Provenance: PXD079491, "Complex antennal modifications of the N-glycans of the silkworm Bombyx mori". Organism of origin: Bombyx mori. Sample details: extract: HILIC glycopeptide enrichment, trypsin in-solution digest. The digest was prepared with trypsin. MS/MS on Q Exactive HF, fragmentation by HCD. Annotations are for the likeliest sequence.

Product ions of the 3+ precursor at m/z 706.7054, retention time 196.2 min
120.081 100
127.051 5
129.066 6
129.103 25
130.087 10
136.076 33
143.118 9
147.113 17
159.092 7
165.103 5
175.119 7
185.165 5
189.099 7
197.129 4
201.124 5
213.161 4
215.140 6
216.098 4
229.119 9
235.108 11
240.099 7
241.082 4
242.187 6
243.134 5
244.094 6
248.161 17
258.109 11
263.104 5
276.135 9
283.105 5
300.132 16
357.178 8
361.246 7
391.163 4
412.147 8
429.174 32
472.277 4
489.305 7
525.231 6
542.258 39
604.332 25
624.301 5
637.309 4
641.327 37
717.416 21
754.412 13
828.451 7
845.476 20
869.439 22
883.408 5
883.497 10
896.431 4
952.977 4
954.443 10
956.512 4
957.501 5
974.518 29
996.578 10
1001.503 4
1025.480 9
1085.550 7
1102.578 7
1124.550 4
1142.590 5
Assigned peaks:
147.113	y1
248.161	y2
361.246	y3
489.305	y4
604.332	y5
717.416	y6
845.476	y7
974.518	y8
1102.578	y9
300.132	b2
429.174	b3
542.258	b4
641.327	b5
754.412	b6
869.439	b7
129.103	y1-H2O
130.087	y1-NH3
472.277	y4-NH3
828.451	y7-NH3
956.512	y8-H2O
957.501	y8-NH3
1085.550	y9-NH3
283.105	b2-NH3
412.147	b3-NH3
525.231	b4-NH3
624.301	b5-NH3
185.165	internal IV-CO
197.129	internal LT-H2O
201.124	internal ID-CO
213.161	internal IV
215.140	internal LT
216.098	internal DQ-CO
229.119	internal ID
235.108	internal DF-CO
240.099	internal QE-H2O
243.134	internal EI
244.094	internal DQ
258.109	internal QE
263.104	internal DF
276.135	internal FQ
357.178	internal QID
391.163	internal DFQ
120.081	imm. F
Plausible peptides:
- [Carbamidomethyl]-NQEIVIDFQEQIDQLTK | favoured, 65%
Precursor neutral mass: 2117.094 Da